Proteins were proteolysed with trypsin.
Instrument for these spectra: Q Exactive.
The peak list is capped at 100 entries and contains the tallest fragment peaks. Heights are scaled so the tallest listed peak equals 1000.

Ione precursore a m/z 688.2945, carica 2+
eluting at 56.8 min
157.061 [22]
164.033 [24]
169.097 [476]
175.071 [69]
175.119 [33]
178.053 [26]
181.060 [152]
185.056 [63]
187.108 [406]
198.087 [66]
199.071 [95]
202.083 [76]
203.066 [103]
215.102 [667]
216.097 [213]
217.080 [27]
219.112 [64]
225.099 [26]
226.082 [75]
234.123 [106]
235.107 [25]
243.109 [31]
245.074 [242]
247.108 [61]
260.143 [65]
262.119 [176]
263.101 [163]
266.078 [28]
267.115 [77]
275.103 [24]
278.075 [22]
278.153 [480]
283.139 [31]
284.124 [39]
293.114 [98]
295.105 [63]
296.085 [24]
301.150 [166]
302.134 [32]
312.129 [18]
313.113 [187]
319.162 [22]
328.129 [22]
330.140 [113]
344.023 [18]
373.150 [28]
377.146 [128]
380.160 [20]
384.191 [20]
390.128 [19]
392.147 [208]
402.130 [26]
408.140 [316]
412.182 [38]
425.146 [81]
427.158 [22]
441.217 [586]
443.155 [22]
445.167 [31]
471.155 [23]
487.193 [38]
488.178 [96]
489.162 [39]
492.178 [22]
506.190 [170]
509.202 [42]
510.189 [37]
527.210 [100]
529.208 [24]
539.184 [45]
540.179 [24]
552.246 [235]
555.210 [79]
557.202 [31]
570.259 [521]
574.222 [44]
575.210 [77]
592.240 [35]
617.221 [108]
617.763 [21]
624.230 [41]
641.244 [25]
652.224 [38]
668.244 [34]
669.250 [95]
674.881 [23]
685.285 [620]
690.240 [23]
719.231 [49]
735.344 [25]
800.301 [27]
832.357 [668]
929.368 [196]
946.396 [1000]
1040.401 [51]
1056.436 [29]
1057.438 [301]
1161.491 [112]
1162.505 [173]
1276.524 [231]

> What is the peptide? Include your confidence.
- VDSQNFDEYMK (high)

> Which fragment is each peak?
175.07 internal DS-CO; 185.06 internal DS-H2O; 187.11 a2; 198.09 internal SQ-H2O; 203.07 internal DS; 215.10 b2; 216.10 internal SQ; 234.12 internal NF-CO; 235.11 internal FD-CO; 243.11 internal QN; 260.14 y2-H2O; 262.12 internal NF; 263.10 internal FD; 275.10 internal EY-H2O; 278.15 y2; 284.12 b3-H2O; 293.11 internal EY; 302.13 b3; 312.13 internal SQN-H2O; 330.14 internal SQN; 377.15 internal NFD; 390.13 internal DEY-H2O; 392.15 internal FDE; 408.14 internal DEY; 412.18 b4-H2O; 441.22 y3; 445.17 internal DSQN; 506.19 internal NFDE; 527.21 b5-NH3; 539.18 internal DEYM; 552.25 y4-H2O; 555.21 internal FDEY; 570.26 y4; 685.29 y5; 832.36 y6; 929.37 y7-NH3; 946.40 y7; 1056.44 y8-H2O; 1057.44 y8-NH3; 1161.49 y9; 1276.52 y10

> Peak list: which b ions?
b2 and b3.